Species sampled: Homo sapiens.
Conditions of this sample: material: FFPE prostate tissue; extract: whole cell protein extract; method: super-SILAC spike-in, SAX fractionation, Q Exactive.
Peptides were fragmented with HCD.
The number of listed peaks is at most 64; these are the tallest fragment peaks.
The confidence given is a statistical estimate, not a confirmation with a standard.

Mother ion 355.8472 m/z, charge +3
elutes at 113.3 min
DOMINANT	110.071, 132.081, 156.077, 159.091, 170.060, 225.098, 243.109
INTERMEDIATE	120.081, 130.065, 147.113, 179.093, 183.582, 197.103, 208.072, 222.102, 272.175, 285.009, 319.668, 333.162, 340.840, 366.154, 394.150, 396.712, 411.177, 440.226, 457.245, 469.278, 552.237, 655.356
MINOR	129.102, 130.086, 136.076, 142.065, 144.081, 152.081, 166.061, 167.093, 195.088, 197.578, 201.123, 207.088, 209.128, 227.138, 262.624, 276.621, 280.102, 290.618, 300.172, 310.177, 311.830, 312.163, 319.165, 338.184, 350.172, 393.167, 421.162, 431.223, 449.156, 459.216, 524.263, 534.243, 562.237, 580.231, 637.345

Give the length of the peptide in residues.
Number of residues: 8.

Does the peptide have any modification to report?
Nope.

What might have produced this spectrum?
WSHWILSH
Confidence: 0.99
Other possibilities: none in contention

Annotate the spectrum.
110.071 -> imm H, 156.077 -> y1, 159.091 -> imm W, 201.123 -> int LS, 225.098 -> y2-H2O, 243.109 -> y2, 272.175 -> int WI-CO, 300.172 -> int WI, 338.184 -> y3-H2O, 350.172 -> prec-NH3+++, 393.167 -> b3-H2O, 396.712 -> y6++, 411.177 -> b3, 431.223 -> y7-H2O++, 440.226 -> y7++, 469.278 -> y4, 524.263 -> int SHWI, 637.345 -> y5-H2O, 655.356 -> y5

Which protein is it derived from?
Argininosuccinate lyase (ASL, P04424), residues 169 to 176.